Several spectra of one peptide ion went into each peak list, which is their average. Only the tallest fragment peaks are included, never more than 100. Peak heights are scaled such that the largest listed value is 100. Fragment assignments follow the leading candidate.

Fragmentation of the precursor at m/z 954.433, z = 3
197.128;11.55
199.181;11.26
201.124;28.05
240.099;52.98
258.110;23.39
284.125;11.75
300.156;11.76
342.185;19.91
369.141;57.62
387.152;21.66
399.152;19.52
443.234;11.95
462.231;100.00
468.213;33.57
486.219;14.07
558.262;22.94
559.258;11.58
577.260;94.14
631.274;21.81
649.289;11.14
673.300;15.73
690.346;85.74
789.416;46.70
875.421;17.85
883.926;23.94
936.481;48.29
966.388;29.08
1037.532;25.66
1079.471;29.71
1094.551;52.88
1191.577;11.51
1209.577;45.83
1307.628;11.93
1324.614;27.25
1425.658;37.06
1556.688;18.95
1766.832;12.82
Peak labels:
240.099 b2-H2O
258.110 b2
300.156 int. GEI
369.141 b3-H2O
387.152 b3
462.231 y4
468.213 b4-H2O
486.219 b4
559.258 y5-H2O
577.260 y5
631.274 b5-H2O
649.289 b5
690.346 y6
789.416 y7
936.481 y8
966.388 b8
1037.532 y9
1079.471 b9
1094.551 y10
1191.577 y11-H2O
1209.577 y11
1324.614 y12
1425.658 y13
Possible sequences:
1. EQEVYMGEIPLM(+15.99)TDN(+0.98)GTFVIN(+0.98)GTER: toss-up, 60%
2. EQEVYM(+15.99)GEIPLMTDN(+0.98)GTFVIN(+0.98)GTER: long shot, 35%
Same sequence; the site is what is uncertain.
Protein match: DNA-directed RNA polymerase subunit beta (rpoB, P0A8V2) | Residues: 119-143 | Organism: Escherichia coli

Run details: This one is from Escherichia coli. Fragmented by HCD.